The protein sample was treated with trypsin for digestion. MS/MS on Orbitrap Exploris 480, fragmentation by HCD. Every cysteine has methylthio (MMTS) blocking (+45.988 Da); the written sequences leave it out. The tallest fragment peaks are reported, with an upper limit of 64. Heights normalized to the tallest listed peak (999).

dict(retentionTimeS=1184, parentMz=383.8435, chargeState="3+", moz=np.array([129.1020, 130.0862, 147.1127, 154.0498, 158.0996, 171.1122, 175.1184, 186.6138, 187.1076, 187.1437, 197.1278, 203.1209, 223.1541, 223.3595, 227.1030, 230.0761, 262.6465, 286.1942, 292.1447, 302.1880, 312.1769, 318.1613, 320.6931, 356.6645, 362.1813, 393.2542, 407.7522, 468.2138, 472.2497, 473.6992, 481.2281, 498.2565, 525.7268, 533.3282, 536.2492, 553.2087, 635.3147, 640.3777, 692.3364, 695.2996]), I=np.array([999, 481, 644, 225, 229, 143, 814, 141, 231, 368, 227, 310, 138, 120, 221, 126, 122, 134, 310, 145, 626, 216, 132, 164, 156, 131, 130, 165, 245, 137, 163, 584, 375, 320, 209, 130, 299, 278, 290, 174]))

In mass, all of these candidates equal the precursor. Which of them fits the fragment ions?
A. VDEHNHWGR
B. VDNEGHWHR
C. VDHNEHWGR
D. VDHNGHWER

Pick B, VDNEGHWHR.

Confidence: 99%
Peaks accounted for: 175.12 y1, 187.11 a2, 312.18 y2, 318.16 y4²⁺, 468.21 y7²⁺, 481.23 y3-NH3, 498.26 y3, 525.73 y8²⁺, 635.31 y4, 692.34 y5